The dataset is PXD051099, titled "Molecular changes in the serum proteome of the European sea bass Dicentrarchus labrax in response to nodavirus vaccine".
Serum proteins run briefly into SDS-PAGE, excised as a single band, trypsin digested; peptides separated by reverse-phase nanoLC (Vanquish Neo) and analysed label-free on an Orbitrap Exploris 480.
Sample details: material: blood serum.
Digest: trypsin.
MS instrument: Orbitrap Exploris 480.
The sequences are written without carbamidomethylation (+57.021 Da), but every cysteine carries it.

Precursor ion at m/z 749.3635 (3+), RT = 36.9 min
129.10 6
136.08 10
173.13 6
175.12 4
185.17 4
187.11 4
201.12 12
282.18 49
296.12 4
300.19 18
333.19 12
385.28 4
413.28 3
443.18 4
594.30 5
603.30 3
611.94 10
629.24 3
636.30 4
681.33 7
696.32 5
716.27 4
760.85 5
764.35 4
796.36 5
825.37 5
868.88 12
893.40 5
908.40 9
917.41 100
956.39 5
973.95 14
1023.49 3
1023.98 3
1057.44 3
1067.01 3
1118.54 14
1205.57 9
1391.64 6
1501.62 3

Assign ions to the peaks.
175.12: y1
333.19: y3
636.30: y6
764.35: y7
893.40: y8
1118.54: y10
1205.57: y11
603.30: y11(2+)
1391.64: y13
696.32: y13(2+)
760.85: y14(2+)
825.37: y15(2+)
868.88: y16(2+)
917.41: y17(2+)
973.95: y18(2+)
1067.01: y20(2+)
201.12: b2
300.19: b3
413.28: b4
908.40: y17-H2O(2+)
282.18: b3-H2O
173.13: a2
385.28: a4
187.11: int. SV
443.18: int. PSEE
629.24: int. PSEEGE

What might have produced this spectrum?
#1 LSVLPSEEGESPKEQTSDTGR: almost certain, 99%

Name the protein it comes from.
Fibronectin (fn1b, A0A8C4NUH6), residues 1116 to 1136.

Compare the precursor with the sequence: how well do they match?
Since the calculated m/z is 749.3643, the error works out to -1.0 ppm.

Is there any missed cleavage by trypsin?
1, namely after K13.